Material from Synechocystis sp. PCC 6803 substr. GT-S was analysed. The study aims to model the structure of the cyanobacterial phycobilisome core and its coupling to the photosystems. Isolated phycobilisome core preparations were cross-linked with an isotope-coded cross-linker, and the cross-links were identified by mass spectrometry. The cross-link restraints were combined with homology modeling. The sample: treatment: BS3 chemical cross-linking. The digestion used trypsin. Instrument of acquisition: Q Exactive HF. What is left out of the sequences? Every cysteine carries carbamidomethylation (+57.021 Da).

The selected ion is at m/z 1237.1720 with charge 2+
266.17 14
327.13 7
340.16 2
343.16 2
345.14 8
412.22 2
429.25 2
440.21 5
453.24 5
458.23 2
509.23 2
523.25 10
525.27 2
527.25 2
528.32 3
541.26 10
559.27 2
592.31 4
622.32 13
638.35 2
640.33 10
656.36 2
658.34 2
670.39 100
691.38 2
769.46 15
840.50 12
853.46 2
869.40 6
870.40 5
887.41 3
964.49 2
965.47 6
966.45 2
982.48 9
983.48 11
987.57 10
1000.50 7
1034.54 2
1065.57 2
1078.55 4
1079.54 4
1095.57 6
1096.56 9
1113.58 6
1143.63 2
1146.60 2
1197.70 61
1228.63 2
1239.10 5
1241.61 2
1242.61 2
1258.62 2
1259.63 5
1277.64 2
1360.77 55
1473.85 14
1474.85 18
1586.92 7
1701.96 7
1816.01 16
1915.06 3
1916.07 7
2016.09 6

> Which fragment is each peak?
mz,ion
327.13,b3-H2O
340.16,int(PGNA)
343.16,int(NDL)
345.14,b3
429.25,int(PLFA)
440.21,b4-H2O
453.24,int(PGNAI)
458.23,b4
528.32,int(PLFAV)
541.26,b5-H2O
559.27,b5
640.33,b6-H2O
658.34,b6
670.39,y7
769.46,y8
840.50,y9
869.40,b8-H2O
870.40,b8-NH3
887.41,b8
982.48,b9-H2O
983.48,b9-NH3
987.57,y10
1000.50,b9
1095.57,b10-H2O
1096.56,b10-NH3
1113.58,b10
1197.70,y12
1258.62,b11-H2O
1259.63,b11-NH3
1360.77,y13
1473.85,y14
1474.85,y14 iso1
1586.92,y15
1701.96,y16
1816.01,y17
1915.06,y18
2016.09,y19

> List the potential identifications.
  ENTLTVNDLIYPLFAVPGNAIAK (secure)